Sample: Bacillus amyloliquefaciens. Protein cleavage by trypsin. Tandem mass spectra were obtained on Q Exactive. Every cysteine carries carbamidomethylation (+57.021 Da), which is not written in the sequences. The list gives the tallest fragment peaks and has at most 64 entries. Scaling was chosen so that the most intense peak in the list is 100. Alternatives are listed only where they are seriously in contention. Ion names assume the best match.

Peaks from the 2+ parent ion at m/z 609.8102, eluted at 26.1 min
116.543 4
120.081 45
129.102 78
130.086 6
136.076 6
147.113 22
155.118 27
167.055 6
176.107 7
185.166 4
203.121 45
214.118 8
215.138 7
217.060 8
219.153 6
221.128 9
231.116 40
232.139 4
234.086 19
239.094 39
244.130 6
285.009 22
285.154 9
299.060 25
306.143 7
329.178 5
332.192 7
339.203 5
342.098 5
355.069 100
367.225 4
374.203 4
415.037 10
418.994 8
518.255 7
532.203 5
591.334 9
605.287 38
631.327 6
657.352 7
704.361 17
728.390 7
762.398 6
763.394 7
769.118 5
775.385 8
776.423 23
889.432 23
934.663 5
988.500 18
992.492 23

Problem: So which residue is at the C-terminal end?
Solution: Lysine, K.

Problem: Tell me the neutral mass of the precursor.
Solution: 1217.606 Da [(m/z − 1.00728) × 2].

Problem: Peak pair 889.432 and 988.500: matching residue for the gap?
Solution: The spacing of 99.068 matches valine (V), whose residue mass is 99.068.

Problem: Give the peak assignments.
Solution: 147.113 is y1 +K | 518.255 is y5 | 605.287 is y6 +S | 704.361 is y7 +V | 775.385 is y8 +A | 889.432 is y9 +N | 988.500 is y10 +V | 231.116 is b2 +VM | 129.102 is y1-H2O | 130.086 is y1-NH3 | 203.121 is a2 | 244.130 is internal VSG | 285.154 is internal VNA

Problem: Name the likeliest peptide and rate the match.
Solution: VMVNAVSGANEK
Probability: 0.99
Other contenders: none close

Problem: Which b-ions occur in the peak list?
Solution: b2.